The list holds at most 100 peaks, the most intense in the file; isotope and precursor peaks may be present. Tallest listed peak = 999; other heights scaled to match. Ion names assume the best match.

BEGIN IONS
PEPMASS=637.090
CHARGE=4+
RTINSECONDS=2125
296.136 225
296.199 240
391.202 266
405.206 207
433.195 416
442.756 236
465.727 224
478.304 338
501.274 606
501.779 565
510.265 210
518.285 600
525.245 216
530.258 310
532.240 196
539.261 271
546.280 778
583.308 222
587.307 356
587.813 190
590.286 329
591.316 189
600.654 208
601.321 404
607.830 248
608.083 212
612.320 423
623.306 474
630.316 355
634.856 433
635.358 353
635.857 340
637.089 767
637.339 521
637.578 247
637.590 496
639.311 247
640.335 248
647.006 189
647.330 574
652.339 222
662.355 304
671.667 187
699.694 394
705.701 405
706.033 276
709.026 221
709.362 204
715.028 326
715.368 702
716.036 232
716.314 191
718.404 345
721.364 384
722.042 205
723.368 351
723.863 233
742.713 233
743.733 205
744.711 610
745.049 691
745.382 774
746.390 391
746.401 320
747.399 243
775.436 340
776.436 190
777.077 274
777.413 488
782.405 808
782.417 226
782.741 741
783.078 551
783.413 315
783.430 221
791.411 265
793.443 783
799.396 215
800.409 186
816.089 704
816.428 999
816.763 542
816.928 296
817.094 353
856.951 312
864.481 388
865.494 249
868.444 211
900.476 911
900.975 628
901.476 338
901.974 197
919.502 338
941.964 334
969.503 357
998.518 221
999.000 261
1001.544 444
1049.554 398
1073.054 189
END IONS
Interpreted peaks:
478.304	y4
793.443	y7 +SLD
864.481	y8 +A
1001.544	y9 +H
501.274	y9++
634.856	y12++ +PAV
900.476	y17++
600.654	y17+++
744.711	y21+++
782.405	y22+++ +L
816.089	y23+++ +T
612.320	y23++++
746.401	b7
639.311	b12++
723.368	b14++ +PA
775.436	y7-H2O
296.199	b3-H2O
591.316	b6-H2O
630.316	b12-H2O++
718.404	a7
637.089	precursor++++
296.136	int ASH
433.195	int ASHH
532.240	int PADFT
501.779	y9++ iso1
635.358	y12++ iso1
635.857	y12++ iso2
637.339	precursor++++ iso1
637.590	precursor++++ iso2
723.863	b14++ iso1
745.049	y21+++ iso1
745.382	y21+++ iso2
747.399	b7 iso1
776.436	y7-H2O iso1
782.741	y22+++ iso1
783.078	y22+++ iso2
783.413	y22+++ iso3
816.428	y23+++ iso1
816.763	y23+++ iso2
817.094	y23+++ iso3
900.975	y17++ iso1
901.476	y17++ iso2
901.974	y17++ iso3
Top hit: VTLASHHPADFTPAVHASLDKFLA 0.50 or VTLASHHPADFTPAVHASLDKFIA 0.50
I/L variants: identical fragment masses.

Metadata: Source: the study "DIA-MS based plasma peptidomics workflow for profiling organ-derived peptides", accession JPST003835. The sample originates from Mus musculus. The sample: material: liver; extract: endogenous peptide extract. Keep in mind that nobody digested this sample with a protease before measuring it. Run on timsTOF HT.